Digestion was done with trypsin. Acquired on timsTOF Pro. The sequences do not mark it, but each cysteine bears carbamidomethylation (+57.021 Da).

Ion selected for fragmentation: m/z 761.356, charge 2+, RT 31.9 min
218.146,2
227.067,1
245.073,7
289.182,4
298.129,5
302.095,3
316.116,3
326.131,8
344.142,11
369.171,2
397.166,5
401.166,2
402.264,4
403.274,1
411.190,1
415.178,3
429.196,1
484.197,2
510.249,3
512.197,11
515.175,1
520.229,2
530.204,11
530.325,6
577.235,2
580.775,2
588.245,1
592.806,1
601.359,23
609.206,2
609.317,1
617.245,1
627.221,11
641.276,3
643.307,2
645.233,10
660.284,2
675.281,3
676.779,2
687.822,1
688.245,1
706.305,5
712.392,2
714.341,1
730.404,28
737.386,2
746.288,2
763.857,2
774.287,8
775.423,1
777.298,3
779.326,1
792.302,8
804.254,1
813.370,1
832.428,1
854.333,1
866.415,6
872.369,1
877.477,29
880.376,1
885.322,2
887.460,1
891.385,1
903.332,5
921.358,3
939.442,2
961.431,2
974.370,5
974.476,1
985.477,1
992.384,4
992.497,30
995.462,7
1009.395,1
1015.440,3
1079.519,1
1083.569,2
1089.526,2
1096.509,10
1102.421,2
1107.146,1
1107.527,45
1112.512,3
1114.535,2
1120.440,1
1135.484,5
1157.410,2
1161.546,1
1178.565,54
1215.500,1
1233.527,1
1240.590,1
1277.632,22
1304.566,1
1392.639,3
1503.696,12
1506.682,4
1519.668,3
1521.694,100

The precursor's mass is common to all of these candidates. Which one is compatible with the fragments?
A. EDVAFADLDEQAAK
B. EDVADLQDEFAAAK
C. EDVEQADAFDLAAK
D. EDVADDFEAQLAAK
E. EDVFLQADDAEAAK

(D)
The number of matched b and y ions is 11 for A, 14 for B, 11 for C, 23 for D and 9 for E.

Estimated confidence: confident
Explained peaks: y2 at 218.146; b2-18 at 227.067; b2 at 245.073; y3 at 289.182; internal-ADD at 302.095; b3-18 at 326.131; b3 at 344.142; b4-18 at 397.166; internal-DVAD at 401.166; y4 at 402.264; b4 at 415.178; b5-18 at 512.197; b5 at 530.204; y5 at 530.325; y11-18^2+ at 580.775; y6 at 601.359; b6-18 at 627.221; b6 at 645.233; y13-18^2+ at 687.822; y7-18 at 712.392; y7 at 730.404; b7-18 at 774.287; b7 at 792.302; y8 at 877.477; b8-18 at 903.332; b8 at 921.358; b9-18 at 974.370; y9-18 at 974.476; b9 at 992.384; y9 at 992.497; y10-18 at 1089.526; b10-18 at 1102.421; y10 at 1107.527; b10 at 1120.440; y11-17 at 1161.546; y11 at 1178.565; b11-18 at 1215.500; b11 at 1233.527; y12 at 1277.632; b12 at 1304.566; y13 at 1392.639; precursor at 1521.694